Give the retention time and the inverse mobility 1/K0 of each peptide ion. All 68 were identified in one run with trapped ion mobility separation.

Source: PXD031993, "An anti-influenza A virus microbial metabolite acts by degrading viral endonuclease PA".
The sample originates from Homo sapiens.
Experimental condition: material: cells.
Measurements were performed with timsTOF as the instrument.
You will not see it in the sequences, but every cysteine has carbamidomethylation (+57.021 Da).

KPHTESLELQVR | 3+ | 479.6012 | 18.1 min | 0.802
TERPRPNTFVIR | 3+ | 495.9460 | 19.3 min | 0.792
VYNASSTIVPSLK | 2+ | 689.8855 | 44.1 min | 1.023
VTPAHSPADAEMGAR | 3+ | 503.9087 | 12.3 min | 0.790
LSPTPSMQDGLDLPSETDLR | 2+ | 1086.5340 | 61.5 min | 1.235
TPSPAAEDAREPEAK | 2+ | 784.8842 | 8.9 min | 1.044
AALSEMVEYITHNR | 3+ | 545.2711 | 67.1 min | 0.822
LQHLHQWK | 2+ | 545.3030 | 8.6 min | 0.905
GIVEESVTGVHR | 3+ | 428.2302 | 22.4 min | 0.767
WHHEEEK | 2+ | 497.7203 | 2.7 min | 0.846
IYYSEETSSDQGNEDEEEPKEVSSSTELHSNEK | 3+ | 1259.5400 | 25.2 min | 1.173
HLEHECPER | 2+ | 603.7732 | 6.5 min | 0.927
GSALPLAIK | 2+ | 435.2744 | 42.6 min | 0.789
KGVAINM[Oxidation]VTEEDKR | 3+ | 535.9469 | 11.4 min | 0.833
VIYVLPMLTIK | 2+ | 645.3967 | 83.1 min | 0.957
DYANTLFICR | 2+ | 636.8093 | 53.1 min | 0.949
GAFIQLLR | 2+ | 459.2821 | 58.5 min | 0.829
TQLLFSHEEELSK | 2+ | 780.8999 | 36.7 min | 1.102
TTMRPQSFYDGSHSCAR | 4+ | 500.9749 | 17.9 min | 0.882
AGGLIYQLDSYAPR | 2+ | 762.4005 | 62.7 min | 1.062
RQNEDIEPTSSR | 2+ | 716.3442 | 7.5 min | 0.985
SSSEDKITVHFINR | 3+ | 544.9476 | 29.1 min | 0.835
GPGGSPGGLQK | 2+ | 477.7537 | 8.4 min | 0.807
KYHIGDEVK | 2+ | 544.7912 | 8.6 min | 0.884
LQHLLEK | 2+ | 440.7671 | 12.4 min | 0.814
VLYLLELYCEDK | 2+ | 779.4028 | 79.1 min | 1.073
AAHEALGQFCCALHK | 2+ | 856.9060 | 28.1 min | 1.142
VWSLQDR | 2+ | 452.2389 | 30.0 min | 0.810
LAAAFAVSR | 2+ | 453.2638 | 31.8 min | 0.807
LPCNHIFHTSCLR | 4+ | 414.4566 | 25.8 min | 0.767
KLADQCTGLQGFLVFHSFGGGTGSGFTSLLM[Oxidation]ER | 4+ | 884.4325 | 81.8 min | 0.938
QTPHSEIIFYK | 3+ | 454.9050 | 32.4 min | 0.787
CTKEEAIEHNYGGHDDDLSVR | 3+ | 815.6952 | 18.2 min | 0.971
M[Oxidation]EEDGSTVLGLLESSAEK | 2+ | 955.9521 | 71.1 min | 1.144
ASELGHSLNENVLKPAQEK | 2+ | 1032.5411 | 27.8 min | 1.224
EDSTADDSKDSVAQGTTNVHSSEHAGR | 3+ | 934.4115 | 7.5 min | 1.018
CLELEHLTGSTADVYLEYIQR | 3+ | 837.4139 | 74.5 min | 0.983
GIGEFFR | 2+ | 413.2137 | 47.9 min | 0.783
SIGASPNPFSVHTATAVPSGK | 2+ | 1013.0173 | 40.7 min | 1.178
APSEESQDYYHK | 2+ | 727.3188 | 8.7 min | 1.006
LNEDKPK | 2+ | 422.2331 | 5.4 min | 0.795
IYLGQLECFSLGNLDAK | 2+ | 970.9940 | 80.0 min | 1.189
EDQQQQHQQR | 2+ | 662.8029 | 0.3 min | 0.908
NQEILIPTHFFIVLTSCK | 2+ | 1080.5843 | 83.2 min | 1.273
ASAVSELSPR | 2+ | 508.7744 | 20.4 min | 0.880
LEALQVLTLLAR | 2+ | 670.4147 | 87.6 min | 0.966
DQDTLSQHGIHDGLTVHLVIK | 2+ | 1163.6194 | 46.8 min | 1.282
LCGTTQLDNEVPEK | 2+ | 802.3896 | 27.6 min | 1.057
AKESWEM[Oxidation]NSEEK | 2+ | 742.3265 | 7.9 min | 1.006
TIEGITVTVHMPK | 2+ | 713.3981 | 46.1 min | 1.060
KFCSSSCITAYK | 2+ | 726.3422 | 18.5 min | 0.990
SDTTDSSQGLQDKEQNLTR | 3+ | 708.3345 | 17.0 min | 0.896
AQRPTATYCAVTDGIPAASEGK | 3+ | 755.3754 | 33.5 min | 0.912
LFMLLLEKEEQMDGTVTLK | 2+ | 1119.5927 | 76.8 min | 1.354
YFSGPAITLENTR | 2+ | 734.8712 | 49.7 min | 1.020
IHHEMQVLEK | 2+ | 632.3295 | 10.8 min | 0.953
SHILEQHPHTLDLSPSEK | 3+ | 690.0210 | 23.4 min | 0.892
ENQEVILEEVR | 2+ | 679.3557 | 41.2 min | 0.970
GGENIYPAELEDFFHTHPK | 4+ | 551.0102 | 65.5 min | 0.806
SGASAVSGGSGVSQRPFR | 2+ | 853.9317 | 17.1 min | 1.166
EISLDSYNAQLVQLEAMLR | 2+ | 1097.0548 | 87.0 min | 1.248
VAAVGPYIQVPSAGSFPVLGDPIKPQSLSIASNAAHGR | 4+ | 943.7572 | 77.7 min | 1.194
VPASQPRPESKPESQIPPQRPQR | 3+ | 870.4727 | 10.7 min | 1.052
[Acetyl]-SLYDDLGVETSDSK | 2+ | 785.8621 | 59.2 min | 1.087
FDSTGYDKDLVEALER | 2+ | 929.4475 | 60.0 min | 1.134
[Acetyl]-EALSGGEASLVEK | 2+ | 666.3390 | 53.4 min | 0.980
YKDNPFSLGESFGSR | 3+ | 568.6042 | 49.2 min | 0.813
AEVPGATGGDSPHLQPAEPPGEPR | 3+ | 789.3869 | 31.2 min | 0.932